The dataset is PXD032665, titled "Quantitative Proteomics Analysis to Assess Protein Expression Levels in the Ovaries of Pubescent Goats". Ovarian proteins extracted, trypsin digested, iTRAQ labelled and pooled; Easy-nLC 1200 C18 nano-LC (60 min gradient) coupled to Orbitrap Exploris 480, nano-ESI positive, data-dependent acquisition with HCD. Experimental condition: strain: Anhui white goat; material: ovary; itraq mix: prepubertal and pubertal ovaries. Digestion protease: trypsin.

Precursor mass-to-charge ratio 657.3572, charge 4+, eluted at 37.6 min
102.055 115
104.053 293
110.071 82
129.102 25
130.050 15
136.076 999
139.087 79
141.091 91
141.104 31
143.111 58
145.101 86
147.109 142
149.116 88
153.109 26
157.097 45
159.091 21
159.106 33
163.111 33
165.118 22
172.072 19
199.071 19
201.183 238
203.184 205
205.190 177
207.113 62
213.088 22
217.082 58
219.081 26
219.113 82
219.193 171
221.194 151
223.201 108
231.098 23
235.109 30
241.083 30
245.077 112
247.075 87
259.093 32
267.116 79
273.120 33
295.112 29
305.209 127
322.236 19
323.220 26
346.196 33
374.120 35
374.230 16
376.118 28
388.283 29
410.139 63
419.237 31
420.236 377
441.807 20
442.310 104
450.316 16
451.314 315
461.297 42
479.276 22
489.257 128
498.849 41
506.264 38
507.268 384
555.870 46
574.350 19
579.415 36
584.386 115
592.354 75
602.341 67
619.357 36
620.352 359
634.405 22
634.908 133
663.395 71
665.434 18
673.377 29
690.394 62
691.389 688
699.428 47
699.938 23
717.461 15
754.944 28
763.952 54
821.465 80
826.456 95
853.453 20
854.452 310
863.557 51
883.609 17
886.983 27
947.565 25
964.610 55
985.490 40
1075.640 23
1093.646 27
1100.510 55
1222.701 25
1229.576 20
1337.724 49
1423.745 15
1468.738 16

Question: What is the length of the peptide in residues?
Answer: It contains 15 residues.

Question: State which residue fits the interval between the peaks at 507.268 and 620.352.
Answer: A difference of 113.084 is observed; it matches leucine or isoleucine (L/I), residue mass 113.084.

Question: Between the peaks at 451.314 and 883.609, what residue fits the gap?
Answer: Delta = 432.295; match: lysine (K) with an iTRAQ 8-plex tag (residue mass 432.300).

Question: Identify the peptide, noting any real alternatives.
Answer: [iTRAQ8plex]-N[Deamidated]SIAYMDEETGNLK[iTRAQ8plex]K[iTRAQ8plex]
Confidence: 99%

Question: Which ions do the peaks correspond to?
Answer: y1 at 451.314 | y2 at 883.609 | y2^2 at 442.310 | y3^2 at 498.849 | y4^2 at 555.870 | y5^2 at 584.386 | y6^2 at 634.908 | y7^2 at 699.428 | y8^2 at 763.952 | y9^2 at 821.465 | y10^2 at 886.983 | b1 at 420.236 | b2 at 507.268 | b3 at 620.352 | b4 at 691.389 | b5 at 854.452 | b6 at 985.490 | b7 at 1100.510 | b8 at 1229.576 | y8-18^2 at 754.944 | b2-18 at 489.257 | b3-18 at 602.341 | b4-18 at 673.377 | a2 at 479.276 | a3 at 592.354 | a4 at 663.395 | a5 at 826.456 | internal GN at 172.072 | internal AY-28 at 207.113 | internal ET-18 at 213.088 | internal DE-28 at 217.082 | internal MD-28 at 219.081 | internal ET at 231.098 | internal AY at 235.109 | internal EE-18 at 241.083 | internal DE at 245.077 | internal MD at 247.075 | internal EE at 259.093 | internal YM-28 at 267.116 | internal YM at 295.112 | internal DEE at 374.120 | internal MDE at 376.118 | imm E at 102.055 | imm M at 104.053 | imm Y at 136.076 | cleaved tag at 305.209

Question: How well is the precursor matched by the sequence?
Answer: Compared with the calculated m/z (657.3595), the error amounts to -3.5 ppm.

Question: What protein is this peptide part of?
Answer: Collagen type I alpha 2 chain (COL1A2, A0A452G3V6), residues 1036 to 1050 (not unique: other genes encoding it, 5).